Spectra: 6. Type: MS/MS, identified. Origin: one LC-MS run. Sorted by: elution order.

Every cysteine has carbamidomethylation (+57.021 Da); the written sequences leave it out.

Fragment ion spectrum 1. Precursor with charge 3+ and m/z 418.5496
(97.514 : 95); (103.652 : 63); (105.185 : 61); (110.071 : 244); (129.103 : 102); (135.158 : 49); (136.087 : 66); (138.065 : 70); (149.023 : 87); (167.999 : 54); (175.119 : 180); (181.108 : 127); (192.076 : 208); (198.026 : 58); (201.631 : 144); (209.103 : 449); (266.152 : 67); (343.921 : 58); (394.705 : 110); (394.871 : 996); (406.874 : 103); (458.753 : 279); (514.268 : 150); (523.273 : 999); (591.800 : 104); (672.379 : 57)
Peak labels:
y1 +R 175.119
y3++ +AR 201.631
y4++ +E 266.152
y6++ +QE 394.705
y7++ +K 458.753
y8++ +E 523.273
y9++ +H 591.800
y9+++ 394.871
b2 +AH 209.103
y4-NH3 514.268
a2 181.108
H immonium 110.071
Interpretation: AHEKQEEARR
Match confidence: 99%

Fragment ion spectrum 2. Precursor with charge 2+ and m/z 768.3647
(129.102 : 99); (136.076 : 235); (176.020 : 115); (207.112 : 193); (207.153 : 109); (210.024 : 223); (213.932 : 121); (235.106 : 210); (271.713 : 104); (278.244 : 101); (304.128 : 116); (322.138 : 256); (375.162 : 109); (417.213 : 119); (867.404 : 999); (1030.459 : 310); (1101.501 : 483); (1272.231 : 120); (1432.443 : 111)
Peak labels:
y7 867.404
y8 +Y 1030.459
y9 +A 1101.501
b2 +AY 235.106
b3 +S 322.138
b3-H2O 304.128
b4-H2O 417.213
a2 207.112
Y immonium 136.076
Interpretation: AYSIAYPENHSQR
Match confidence: 90%

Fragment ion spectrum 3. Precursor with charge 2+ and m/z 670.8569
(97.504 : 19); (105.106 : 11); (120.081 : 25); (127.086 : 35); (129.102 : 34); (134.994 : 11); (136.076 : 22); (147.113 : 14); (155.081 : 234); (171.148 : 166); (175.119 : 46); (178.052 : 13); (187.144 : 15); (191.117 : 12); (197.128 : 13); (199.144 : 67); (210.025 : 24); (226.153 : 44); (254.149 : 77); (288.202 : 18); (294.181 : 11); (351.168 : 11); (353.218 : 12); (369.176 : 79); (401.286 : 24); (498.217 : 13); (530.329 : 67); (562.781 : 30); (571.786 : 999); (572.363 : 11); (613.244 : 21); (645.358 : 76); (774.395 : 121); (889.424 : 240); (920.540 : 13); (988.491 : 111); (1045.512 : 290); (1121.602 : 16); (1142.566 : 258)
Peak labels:
y1 +R 175.119
y2 +L 288.202
y3 +L 401.286
y4 +E 530.329
y5 +D 645.358
y6 +E 774.395
y7 +D 889.424
y8 +V 988.491
y9 +G 1045.512
y10 +P 1142.566
y10++ 571.786
b2 +VV 199.144
b4 +PG 353.218
y10-H2O++ 562.781
a2 171.148
PG-CO internal 127.086
PG internal 155.081
VP internal 197.128
VPG internal 254.149
PGVD internal 369.176
PGVDE internal 498.217
PGVDED internal 613.244
Interpretation: VVPGVDEDELLR
Match confidence: 99%

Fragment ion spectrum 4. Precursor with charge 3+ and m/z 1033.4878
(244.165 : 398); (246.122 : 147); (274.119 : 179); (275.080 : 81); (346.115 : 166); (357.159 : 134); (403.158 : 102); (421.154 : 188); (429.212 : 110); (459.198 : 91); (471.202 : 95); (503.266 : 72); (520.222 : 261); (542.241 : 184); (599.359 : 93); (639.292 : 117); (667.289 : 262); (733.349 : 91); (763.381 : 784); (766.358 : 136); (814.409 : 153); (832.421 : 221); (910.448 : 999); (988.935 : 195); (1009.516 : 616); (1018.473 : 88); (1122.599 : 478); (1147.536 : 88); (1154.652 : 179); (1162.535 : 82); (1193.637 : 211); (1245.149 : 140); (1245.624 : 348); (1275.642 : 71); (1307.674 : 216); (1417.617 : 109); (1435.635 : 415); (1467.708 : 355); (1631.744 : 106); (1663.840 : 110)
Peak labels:
y2 +PK 244.165
y4 +CV 503.266
y6 +PY 763.381
y7 +F 910.448
y8 +V 1009.516
y9 +L 1122.599
y10 +A 1193.637
y11 +N 1307.674
y12 +C 1467.708
y14 +PV 1663.840
b2 +SW 274.119
b3 +E 403.158
b6 +TKT 733.349
b7 +V 832.421
b9 +GE 1018.473
b10 +E 1147.536
b13 +SSN 1435.635
b15 +PV 1631.744
b18++ +CNA 988.935
b7-H2O 814.409
b13-H2O 1417.617
a2 246.122
CN internal 275.080
CNA internal 346.115
PVC internal 357.159
PYC internal 421.154
CNAL internal 459.198
NPVC internal 471.202
PYCV internal 520.222
PVCNA internal 542.241
Interpretation: SWETKTVGEESSNPVCNALVFPYCVPK
Match confidence: 99%

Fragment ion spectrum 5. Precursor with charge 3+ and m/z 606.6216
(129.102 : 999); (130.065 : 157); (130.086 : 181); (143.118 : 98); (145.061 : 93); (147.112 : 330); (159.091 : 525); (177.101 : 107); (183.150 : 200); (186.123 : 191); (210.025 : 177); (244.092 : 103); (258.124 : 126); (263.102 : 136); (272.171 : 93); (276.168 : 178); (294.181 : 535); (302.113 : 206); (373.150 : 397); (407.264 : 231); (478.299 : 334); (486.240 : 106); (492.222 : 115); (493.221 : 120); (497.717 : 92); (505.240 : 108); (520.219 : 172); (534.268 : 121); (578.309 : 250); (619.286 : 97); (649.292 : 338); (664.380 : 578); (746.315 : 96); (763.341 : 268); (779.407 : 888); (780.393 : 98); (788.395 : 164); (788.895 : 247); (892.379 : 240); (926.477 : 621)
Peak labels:
y1 +K 147.112
y2 +F 294.181
y3 +L 407.264
y4 +A 478.299
y5 +W 664.380
y6 +D 779.407
y7 +F 926.477
b2 +GS 145.061
b6 534.268
b7 +D 649.292
b8 +N 763.341
b9 +E 892.379
y1-H2O 129.102
y1-NH3 130.086
y2-H2O 276.168
b8-NH3 746.315
GK internal 186.123
NE internal 244.092
WA internal 258.124
FD internal 263.102
DW internal 302.113
DWA internal 373.150
FDWA internal 520.219
W immonium 159.091
Interpretation: GSGKGFDNEFDWALFK
Match confidence: 99%

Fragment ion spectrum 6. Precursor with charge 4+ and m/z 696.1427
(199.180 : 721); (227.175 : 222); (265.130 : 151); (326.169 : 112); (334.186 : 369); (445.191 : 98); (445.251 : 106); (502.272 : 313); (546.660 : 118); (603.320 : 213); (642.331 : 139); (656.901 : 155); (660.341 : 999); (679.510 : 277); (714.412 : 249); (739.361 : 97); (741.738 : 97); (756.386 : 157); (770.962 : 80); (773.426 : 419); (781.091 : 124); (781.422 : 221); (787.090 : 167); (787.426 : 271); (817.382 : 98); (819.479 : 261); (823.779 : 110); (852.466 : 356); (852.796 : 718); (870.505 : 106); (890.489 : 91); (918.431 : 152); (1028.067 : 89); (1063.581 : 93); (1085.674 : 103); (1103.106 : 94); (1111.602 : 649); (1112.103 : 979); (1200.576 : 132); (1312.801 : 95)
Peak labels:
y9 1085.674
y12 +AGV 1312.801
y12++ 656.901
y13++ +D 714.412
y14++ +I 770.962
y15++ +P 819.479
y15+++ 546.660
y21++ 1111.602
y22+++ +H 787.090
y24+++ +PV 852.466
b2 +IL 227.175
y21-NH3++ 1103.106
a2 199.180
PID internal 326.169
PVH internal 334.186
y22+++ isotope 787.426
y24+++ isotope 852.796
y21++ isotope 1112.103
Interpretation: ILPVHPAAEDTPIDAGVTQLLREVVK
Match confidence: 90%

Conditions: Species in the dataset: Leishmania tarentolae and Trypanosoma cruzi cruzi. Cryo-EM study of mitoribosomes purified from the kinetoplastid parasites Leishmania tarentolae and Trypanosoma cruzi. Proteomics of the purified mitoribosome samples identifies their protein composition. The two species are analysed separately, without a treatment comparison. The sample was digested using trypsin. The experiment used Q Exactive as its mass spectrometer.